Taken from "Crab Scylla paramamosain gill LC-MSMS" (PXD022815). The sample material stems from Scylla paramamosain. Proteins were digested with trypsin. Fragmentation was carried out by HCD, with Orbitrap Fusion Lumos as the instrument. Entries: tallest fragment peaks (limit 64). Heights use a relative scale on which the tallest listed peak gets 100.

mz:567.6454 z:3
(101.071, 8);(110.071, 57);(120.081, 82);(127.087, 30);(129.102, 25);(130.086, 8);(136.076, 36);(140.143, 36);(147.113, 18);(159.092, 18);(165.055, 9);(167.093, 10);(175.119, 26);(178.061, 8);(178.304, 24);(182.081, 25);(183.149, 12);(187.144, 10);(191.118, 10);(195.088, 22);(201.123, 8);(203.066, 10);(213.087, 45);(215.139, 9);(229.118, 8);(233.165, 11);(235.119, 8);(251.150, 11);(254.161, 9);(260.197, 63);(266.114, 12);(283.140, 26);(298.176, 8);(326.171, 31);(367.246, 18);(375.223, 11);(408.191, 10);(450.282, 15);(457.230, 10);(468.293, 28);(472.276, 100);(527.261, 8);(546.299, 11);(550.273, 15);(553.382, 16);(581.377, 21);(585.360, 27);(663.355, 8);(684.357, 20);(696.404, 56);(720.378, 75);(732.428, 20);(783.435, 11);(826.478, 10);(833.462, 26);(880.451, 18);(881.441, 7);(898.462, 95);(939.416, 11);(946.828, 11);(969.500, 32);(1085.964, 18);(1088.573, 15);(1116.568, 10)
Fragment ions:
* 147.11 = y1 +K
* 260.20 = y2 +I
* 375.22 = y3 +D
* 472.28 = y4 +P
* 585.36 = y5 +L
* 732.43 = y6 +F
* 254.16 = b2 +RP
* 367.25 = b3 +I
* 468.29 = b4 +T
* 581.38 = b5 +L
* 696.40 = b6 +D
* 783.44 = b7 +S
* 898.46 = b8 +D
* 969.50 = b9 +A
* 1116.57 = b10 +F
* 129.10 = y1-H2O
* 130.09 = y1-NH3
* 175.12 = b3-H2O^2
* 450.28 = b4-H2O
* 880.45 = b8-H2O
* 881.44 = b8-NH3
* 550.27 = b10-NH3^2
* 553.38 = a5
* 1088.57 = a10
* 187.14 = IT-CO internal
* 201.12 = LD-CO internal
* 203.07 = DS internal
* 213.09 = PD internal
* 215.14 = IT internal
* 229.12 = LD internal
* 326.17 = LPD internal
* 120.08 = immonium F
Top candidate: RPITLDSDAFLPDIK
P(correct): 99%
Modifications: none | Chemical formula: C77H125N19O24 | Intensity explained: 59% | Cleavages seen: 13 of 14 | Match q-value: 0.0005 | Protein match: Transferrin-like domain-containing protein (O3P69_000894, A0AAW0UVA1) | Position in protein: 187-201 | Measured neutral mass: 1699.914 Da | Termini: one end was not made by the enzyme